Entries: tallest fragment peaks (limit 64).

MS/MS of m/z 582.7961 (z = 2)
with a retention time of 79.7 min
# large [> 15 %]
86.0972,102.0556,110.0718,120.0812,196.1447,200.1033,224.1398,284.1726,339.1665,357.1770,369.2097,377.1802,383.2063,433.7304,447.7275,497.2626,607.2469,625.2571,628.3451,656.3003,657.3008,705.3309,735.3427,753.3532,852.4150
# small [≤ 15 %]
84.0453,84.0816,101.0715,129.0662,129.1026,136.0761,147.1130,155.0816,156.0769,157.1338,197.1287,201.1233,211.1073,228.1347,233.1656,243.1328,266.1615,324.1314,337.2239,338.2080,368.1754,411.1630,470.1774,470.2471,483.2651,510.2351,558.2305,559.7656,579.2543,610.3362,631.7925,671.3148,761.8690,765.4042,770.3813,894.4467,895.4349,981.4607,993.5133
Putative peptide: GAAIFN[Deamidated]ENLSK
Confidence: 30%
Other possibilities: GAAIFNEN[Deamidated]LSK [25%]
Precursor neutral mass: 1163.578 Da
Assigned peaks under the best match: 147.1130 y1 | 852.4150 y7 | 129.0662 b2 | 200.1033 b3 | 129.1026 y1-H2O | 101.0715 a2 | 84.0453 Imm-E-H2O | 84.0816 Imm-K-NH3 | 86.0972 Imm-L/I | 102.0556 Imm-E | 120.0812 Imm-F

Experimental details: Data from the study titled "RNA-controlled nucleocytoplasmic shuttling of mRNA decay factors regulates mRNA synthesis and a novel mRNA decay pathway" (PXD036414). The sample material stems from Saccharomyces cerevisiae. Experimental condition: treatment: anti-FLAG pull-down (bait Xrn1-FLAG); extract: SDS-PAGE in-gel tryptic digest. Protease for the digest: trypsin. Spectra were recorded on Q Exactive using HCD fragmentation.